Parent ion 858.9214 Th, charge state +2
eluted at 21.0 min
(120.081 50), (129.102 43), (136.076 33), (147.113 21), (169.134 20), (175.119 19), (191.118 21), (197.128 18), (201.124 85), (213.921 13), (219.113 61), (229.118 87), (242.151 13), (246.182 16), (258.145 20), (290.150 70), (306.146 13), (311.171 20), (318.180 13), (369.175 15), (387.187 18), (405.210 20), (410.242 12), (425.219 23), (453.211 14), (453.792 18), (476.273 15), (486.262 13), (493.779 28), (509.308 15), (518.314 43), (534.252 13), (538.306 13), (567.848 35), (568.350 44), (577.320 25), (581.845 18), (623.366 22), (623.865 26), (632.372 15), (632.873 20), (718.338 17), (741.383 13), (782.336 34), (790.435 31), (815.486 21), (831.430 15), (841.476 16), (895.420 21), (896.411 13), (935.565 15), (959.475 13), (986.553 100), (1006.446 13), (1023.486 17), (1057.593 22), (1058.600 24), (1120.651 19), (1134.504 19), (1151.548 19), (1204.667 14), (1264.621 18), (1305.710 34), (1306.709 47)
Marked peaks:
* 147.11 = y1+ +K
* 318.18 = y3+ +NG
* 405.21 = y4+ +S
* 534.25 = y5+ +E
* 782.34 = y7+ +TM[Oxidation]
* 895.42 = y8+ +L
* 1023.49 = y9+ +Q
* 1264.62 = y11+ +LQ
* 219.11 = b2+ +FA
* 290.15 = b3+ +A
* 453.21 = b4+ +Y
* 129.10 = y1-H2O+
* 718.34 = y7-CH4SO+
* 959.48 = y9-CH4SO+
* 1006.45 = y9-NH3+
* 1134.50 = y10-NH3+
* 191.12 = a2+
* 425.22 = a4+
* 306.15 = internal AAY
* 120.08 = F immonium
* 136.08 = Y immonium
Peptide: FAAYLQQLTM[Oxidation]ESNGK
Confidence: very high, 99%
Molecular formula: C75H117N19O25S | Theoretical neutral mass: 1715.8189 Da | Precursor error: +5.5 ppm | Order taken from the database: F1-A2, L5-Q6, T9-M10, N13-G14

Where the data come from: Proteins were digested with trypsin. MS/MS on Q Exactive HF, fragmentation by HCD.